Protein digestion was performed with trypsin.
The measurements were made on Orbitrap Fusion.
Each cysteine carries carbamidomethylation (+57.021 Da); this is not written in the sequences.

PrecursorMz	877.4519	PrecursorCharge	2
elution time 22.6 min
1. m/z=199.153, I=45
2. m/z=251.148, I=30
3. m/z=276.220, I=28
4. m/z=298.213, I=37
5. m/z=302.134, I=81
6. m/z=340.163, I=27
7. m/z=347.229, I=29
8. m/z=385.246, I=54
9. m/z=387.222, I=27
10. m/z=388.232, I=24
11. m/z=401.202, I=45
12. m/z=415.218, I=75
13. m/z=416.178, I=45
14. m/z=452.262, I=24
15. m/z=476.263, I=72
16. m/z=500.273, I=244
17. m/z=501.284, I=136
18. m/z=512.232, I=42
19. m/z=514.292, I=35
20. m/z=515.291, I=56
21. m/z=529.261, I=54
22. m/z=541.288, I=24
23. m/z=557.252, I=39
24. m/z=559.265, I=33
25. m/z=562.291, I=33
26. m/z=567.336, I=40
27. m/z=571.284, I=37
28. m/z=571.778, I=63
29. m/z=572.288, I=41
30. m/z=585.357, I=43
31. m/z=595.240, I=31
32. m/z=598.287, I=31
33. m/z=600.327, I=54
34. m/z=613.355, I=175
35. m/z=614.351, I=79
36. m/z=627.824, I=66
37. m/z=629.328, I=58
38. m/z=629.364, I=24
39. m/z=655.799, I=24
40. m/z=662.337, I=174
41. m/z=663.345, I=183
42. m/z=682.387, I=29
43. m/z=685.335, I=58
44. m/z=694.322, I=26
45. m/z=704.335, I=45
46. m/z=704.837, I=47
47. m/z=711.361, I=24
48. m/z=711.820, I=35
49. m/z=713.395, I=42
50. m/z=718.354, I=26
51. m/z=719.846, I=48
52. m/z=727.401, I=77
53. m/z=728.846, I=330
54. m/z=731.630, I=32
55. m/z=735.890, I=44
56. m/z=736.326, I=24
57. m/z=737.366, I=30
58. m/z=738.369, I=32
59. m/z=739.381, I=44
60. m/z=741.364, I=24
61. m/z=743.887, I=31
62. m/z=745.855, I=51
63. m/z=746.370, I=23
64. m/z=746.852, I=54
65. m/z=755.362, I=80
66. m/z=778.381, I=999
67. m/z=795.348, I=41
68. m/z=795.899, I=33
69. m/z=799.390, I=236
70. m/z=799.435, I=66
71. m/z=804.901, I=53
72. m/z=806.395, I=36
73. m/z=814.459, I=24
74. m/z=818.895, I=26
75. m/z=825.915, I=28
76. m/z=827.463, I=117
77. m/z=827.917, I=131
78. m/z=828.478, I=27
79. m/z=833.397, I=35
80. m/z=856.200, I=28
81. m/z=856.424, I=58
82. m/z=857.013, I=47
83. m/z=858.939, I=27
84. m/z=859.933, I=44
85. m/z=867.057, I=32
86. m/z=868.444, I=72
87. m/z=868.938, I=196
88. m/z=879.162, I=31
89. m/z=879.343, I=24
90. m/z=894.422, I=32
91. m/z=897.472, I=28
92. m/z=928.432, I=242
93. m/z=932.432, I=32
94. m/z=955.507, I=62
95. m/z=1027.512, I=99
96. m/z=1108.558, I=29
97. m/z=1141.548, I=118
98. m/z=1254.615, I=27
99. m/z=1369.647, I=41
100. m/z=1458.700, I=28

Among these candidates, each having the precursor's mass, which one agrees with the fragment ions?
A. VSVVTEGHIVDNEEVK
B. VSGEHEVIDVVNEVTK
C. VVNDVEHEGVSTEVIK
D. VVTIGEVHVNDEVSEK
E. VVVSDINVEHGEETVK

E, that is, VVVSDINVEHGEETVK. b and y ions that find a matching peak: 4 for A, 4 for B, 2 for C, 2 for D and 22 for E.

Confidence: high
Ions assigned:
- y3, 347.229
- y4, 476.263
- y6, 662.337
- y7, 799.390
- y8, 928.432
- y9, 1027.512
- y10, 1141.548
- y10^2, 571.284
- y11, 1254.615
- y11^2, 627.824
- y12, 1369.647
- y12^2, 685.335
- y13^2, 728.846
- y14^2, 778.381
- y15^2, 827.917
- b3, 298.213
- b4, 385.246
- b5, 500.273
- b6, 613.355
- b7, 727.401
- b9, 955.507
- b13^2, 704.335
- y13-H2O^2, 719.846
- b14-H2O^2, 745.855
- b15-NH3^2, 795.899
- a6, 585.357
- precursor-H2O^2, 868.444
- precursor-NH3^2, 868.938
- VSD internal, 302.134
- VVSD internal, 401.202
- VSDI internal, 415.218
- b13^2 isotope, 704.837